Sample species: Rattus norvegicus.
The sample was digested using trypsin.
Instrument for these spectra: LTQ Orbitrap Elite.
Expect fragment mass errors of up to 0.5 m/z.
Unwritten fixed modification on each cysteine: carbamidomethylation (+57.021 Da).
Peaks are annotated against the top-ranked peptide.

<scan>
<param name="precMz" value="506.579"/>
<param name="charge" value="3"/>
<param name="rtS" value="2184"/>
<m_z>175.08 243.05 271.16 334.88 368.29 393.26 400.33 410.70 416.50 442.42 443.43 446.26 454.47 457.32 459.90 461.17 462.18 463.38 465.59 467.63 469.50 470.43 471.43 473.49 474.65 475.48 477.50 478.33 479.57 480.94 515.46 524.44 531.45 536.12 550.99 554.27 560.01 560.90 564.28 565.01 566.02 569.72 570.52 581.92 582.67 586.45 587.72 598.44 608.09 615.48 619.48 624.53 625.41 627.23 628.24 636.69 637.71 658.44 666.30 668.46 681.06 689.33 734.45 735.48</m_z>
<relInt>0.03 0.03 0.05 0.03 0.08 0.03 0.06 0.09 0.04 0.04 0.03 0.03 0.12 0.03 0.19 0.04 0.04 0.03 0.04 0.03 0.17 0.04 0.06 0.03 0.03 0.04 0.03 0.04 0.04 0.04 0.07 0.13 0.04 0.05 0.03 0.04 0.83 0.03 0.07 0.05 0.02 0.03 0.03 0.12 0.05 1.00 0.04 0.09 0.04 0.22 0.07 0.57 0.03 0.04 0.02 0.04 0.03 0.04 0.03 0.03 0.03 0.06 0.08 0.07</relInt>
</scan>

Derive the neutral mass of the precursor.
Applying (m/z − 1.00728) × 3 yields 1516.715 Da.

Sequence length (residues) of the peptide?
Length: 12 residues.

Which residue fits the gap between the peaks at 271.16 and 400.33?
The step is 129.17; glutamate (E) has residue mass 129.04 and matches it.

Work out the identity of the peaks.
560.01 [y9++], 624.53 [y10++], 615.48 [y10-H2O++], 459.90 [y7++], 524.44 [y8++], 454.47 [y11+++], 471.43 [b4], 400.33 [b3], 271.16 [b2], 531.45 [y4], 668.46 [y5]

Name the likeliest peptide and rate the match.
(fo)-ELEAESYHDIKR
Posterior probability: 0.85

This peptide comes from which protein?
Spectrin beta chain (Sptbn1, A6JQC5), residues 487 to 498.